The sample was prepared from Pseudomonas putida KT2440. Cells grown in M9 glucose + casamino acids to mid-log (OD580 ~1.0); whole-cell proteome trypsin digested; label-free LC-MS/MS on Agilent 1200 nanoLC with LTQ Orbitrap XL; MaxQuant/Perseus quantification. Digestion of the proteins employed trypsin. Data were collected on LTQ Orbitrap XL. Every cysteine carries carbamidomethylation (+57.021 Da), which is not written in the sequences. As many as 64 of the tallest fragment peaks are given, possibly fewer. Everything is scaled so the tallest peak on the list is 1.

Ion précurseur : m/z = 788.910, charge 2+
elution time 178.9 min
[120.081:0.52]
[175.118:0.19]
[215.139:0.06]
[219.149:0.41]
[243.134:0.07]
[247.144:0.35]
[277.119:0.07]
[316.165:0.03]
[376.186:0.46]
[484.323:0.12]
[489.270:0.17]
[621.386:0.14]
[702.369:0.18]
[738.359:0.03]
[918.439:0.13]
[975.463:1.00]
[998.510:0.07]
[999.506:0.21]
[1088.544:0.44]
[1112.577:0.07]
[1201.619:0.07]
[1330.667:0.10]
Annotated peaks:
  175.118 y1 +R
  702.369 y6
  918.439 y8 +SE
  975.463 y9 +G
  1088.544 y10 +L
  1201.619 y11 +L
  1330.667 y12 +E
  247.144 b2 +FV
  376.186 b3 +E
  489.270 b4 +L
  219.149 a2
  215.139 internal EL-CO
  243.134 internal EL
  120.081 Imm-F
Candidate peptides: {"FVELLGSEGGQVWR": 0.99}
PTMs: none | Monoisotopic mass: 1575.8045 Da | Protein: FixH family protein (PP_4260, Q88F39) | Location: 136-149